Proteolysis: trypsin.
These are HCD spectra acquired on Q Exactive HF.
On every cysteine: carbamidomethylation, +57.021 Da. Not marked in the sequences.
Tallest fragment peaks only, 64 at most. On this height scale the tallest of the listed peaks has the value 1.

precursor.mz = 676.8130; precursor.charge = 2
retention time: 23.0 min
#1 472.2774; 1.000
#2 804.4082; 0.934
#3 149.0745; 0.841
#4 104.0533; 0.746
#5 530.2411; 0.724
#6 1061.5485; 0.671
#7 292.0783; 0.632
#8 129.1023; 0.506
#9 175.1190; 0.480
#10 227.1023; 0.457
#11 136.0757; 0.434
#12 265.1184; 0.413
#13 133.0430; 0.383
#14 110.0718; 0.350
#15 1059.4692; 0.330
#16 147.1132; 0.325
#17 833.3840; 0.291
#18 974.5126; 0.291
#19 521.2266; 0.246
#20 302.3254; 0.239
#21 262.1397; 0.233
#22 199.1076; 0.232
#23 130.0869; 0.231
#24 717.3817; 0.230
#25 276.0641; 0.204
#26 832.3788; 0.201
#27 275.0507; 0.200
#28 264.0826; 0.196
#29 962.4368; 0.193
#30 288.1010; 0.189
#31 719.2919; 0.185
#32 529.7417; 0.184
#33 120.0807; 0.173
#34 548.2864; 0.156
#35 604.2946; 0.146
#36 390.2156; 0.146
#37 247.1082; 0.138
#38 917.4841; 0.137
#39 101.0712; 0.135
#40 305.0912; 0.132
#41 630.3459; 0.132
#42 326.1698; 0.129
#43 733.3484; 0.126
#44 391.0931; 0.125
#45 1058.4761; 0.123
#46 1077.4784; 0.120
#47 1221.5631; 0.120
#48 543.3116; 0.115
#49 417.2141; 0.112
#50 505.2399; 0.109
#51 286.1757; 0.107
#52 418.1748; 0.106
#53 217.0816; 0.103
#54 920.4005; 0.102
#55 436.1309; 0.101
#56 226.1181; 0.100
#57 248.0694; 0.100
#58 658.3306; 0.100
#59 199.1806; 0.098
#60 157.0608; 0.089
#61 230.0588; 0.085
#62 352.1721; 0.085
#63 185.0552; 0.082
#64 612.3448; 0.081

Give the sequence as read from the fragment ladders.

The neutral mass is 1351.611 Da for the 2+ precursor at m/z 676.8130.

y ladder, read from the C-terminal end, beginning with water plus a proton (19.018):
y1 147.1132: +128.0954 = K
y2 262.1397: +115.0265 = D
y4 472.2774: +210.1377 = a gap that may be L/I + P (this step gives no order)
y5 543.3116: +71.0342 = A
y6 630.3459: +87.0343 = S
y7 717.3817: +87.0358 = S
y8 804.4082: +87.0265 = S
y9 917.4841: +113.0759 = L/I
y10 974.5126: +57.0285 = G
y11 1061.5485: +87.0359 = S
y12 1221.5631: +160.0146 = C(+57.02)
MH+ exceeds the last y ion by 131.06, corresponding to M

b series from the N-terminal end, starting value H+ (1.007):
b2 292.0783: +291.0710 = a gap that may be C(+57.02) + M (this step gives no order)
b4 436.1309: +144.0526 = a gap that may be G + S (this step gives no order)

From these steps alone: MCSGLSSSA[210.1377]DK. I and L are not distinguished.

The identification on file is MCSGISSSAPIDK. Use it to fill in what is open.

210.1377 Da is PI, whose residues add up to 210.137.
Its calculated mass is 1351.611 Da, and the precursor gives 1351.611.

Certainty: firm
Ions assigned: 472.28: y4, 804.41: y8, 104.05: imm M, 1061.55: y11, 292.08: b2, 129.10: y1-H2O, 133.04: imm C(cam), 147.11: y1, 974.51: y10, 262.14: y2, 130.09: y1-NH3, 717.38: y7, 264.08: a2, 917.48: y9, 305.09: internal CSG, 630.35: y6, 326.17: internal PID, 1221.56: y12, 543.31: y5, 418.17: internal CSGI, 436.13: b4